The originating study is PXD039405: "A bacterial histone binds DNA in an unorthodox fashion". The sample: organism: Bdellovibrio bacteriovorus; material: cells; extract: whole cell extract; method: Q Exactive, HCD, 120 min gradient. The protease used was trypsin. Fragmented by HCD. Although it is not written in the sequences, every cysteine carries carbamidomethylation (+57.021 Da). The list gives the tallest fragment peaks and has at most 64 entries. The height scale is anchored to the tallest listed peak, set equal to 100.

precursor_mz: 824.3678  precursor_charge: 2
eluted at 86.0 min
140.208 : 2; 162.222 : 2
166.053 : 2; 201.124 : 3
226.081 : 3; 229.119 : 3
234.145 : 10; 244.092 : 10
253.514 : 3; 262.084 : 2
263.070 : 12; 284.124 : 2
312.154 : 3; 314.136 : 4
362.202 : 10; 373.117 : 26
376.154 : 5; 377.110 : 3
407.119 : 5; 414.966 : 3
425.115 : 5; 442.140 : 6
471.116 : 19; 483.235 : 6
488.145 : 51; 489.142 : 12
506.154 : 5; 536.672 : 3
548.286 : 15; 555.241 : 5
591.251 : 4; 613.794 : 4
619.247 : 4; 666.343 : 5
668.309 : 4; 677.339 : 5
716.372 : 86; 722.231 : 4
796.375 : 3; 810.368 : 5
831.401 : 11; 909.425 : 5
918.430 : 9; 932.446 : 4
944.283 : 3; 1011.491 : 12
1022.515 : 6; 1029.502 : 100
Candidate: ENM[Oxidation]DLPTDPAWQSK [secure, 99%]
Theoretical neutral mass: 1646.7246 Da; Mass error: -2.2 ppm; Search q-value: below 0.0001; From protein: Glutamate--tRNA ligase (gltX, Q6MKR6); Location: 353-366; Taxon: Bdellovibrio bacteriovorus; Stretches of unproven order: E1-N2, M3-D4, P9-A10, S13-K14
Assigned peaks: int DL-CO (201.124), b2-H2O (226.081), int DL (229.119), y2 (234.145), b2 (244.092), int NM[Oxidation] (262.084), int M[Oxidation]D (263.070), int DPA (284.124), int PTD (314.136), y3 (362.202), b3-H2O (373.117), int M[Oxidation]DL (376.154), int NM[Oxidation]D (377.110), int PAWQ (483.235), b4-H2O (488.145), b4 (506.154), y4 (548.286), b5-CH4SO (555.241), b5 (619.247), y6 (716.372), y7 (831.401), y8 (932.446), y9-H2O (1011.491), y9 (1029.502)